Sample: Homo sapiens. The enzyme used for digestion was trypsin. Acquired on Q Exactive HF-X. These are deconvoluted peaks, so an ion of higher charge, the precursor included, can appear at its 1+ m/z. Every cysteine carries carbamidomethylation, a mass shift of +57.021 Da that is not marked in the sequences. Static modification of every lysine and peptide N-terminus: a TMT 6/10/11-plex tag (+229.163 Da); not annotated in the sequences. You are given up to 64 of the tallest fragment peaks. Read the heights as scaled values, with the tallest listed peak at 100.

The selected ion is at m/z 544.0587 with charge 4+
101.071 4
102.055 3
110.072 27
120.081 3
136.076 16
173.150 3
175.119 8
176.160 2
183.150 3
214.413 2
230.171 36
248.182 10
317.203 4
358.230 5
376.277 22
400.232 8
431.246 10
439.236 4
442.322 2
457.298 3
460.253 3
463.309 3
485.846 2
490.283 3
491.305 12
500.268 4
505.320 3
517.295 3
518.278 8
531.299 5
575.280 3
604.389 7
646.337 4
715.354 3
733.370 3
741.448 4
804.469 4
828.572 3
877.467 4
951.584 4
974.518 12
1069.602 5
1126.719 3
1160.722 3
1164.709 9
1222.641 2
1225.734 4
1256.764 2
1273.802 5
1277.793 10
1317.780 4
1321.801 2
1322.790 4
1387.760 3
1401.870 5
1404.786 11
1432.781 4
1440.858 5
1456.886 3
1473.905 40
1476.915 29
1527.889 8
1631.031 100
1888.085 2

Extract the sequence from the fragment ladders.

A precursor at m/z 544.0587 with charge 4+ means a neutral mass of 2172.206 Da.

The y series is read from the C-terminus and starts from water plus a proton (19.018):
y1 376.277: +357.259 = K(+229.16)
y2 491.305: +115.028 = D
y3 604.389: +113.084 = L/I
y4 741.448: +137.059 = H
y6 951.584: +210.136 = possibly L/I + P
y8 1164.709: +213.125 = possibly G + R, or N + V
y9 1277.793: +113.084 = L/I
y10 1440.858: +163.065 = Y
y11 1527.889: +87.031 = S
MH+ - last y ion: 645.32 = an unresolved gap

b series, reading in from the N-terminus, initial value a proton (1.007):
b1 317.203: +316.196 = S with the terminal +229.16
b2 431.246: +114.043 = N
b3 518.278: +87.032 = S
b4 646.337: +128.059 = Q
b5 733.370: +87.033 = S
b 1222.641: +489.271 = an unresolved gap
b 1432.781: +210.140 = possibly L/I + P

What the steps support is SNSQSYL[213.125][210.140]HLDK; they leave the rest open. L stands for leucine or isoleucine, which have the same mass.

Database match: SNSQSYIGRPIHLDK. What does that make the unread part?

- GR: calculated 213.123, observed 213.125
- PI: calculated 210.137, observed 210.140
The whole peptide comes to 2172.206 Da, against 2172.206 measured.

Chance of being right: 99%
Peak labels:
  230.171 tag ion
  110.072 immonium H
  376.277 y1
  136.076 immonium Y
  491.305 y2
  1404.786 a11
  431.246 b2
  1277.793 y9
  1164.709 y8
  518.278 b3
  1527.889 y11
  604.389 y3
  1440.858 y10
  741.448 y4
  951.584 y6
  101.071 immonium Q
  1432.781 b11
  500.268 b3-H2O
  317.203 b1
  646.337 b4
  733.370 b5
  490.283 a3
  715.354 b5-H2O
  1222.641 b9